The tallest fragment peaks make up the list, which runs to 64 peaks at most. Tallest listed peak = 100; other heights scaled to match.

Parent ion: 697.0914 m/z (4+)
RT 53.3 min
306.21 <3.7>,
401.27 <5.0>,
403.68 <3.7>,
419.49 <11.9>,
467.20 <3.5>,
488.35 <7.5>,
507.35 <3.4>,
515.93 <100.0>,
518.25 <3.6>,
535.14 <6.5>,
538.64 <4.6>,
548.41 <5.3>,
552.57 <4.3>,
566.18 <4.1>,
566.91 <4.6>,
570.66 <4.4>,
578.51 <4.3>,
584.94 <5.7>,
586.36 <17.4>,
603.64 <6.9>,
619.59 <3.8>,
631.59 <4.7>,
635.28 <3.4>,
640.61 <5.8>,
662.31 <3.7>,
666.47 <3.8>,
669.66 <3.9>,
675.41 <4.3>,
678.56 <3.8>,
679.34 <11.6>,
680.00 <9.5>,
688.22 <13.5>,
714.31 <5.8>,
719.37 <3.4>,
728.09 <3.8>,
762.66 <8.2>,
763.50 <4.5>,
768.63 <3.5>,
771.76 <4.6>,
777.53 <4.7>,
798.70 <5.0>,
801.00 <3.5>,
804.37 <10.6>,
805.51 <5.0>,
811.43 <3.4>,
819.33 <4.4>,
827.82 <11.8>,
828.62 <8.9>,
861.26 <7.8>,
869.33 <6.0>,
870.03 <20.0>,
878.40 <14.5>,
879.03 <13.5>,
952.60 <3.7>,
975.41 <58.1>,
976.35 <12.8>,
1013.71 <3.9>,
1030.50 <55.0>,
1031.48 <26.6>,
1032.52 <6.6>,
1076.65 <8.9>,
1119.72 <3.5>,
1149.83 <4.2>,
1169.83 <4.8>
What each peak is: y4 at 548.41 | y7 +GQA at 804.37 | y9 +PE at 1030.50 | y9++ at 515.93 | y12++ +NLT at 680.00 | b9 at 861.26 | b13++ at 635.28 | b15++ +GT at 714.31 | b17++ +NL at 827.82 | b18++ +T at 878.40 | y7 isotope at 805.51 | y9 isotope at 1031.48
Top candidate: TTVTEQGGSHAVTGTNLTPEGQAC(cam)IQK
Reliability: 0.80
Close rivals: TTVTDQGASHAVTGTNLTPEGQAC(cam)IQK (0.10)
The fragments do not clearly separate these candidates.
Precursor neutral mass: 2784.336 Da

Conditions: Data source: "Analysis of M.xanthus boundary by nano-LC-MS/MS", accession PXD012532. Sample from Myxococcus xanthus DK 1622. Sample conditions: strain: DK1622; material: colony cells from interaction zone; medium: CTT agar (1.5%); pairing: wild type with wild type (non-boundary); genotype: wild type. Proteins were subjected to digestion with trypsin. The instrument in this experiment was LTQ Orbitrap Velos; ions were fragmented by CID. Expect fragment mass errors of up to 0.5 m/z.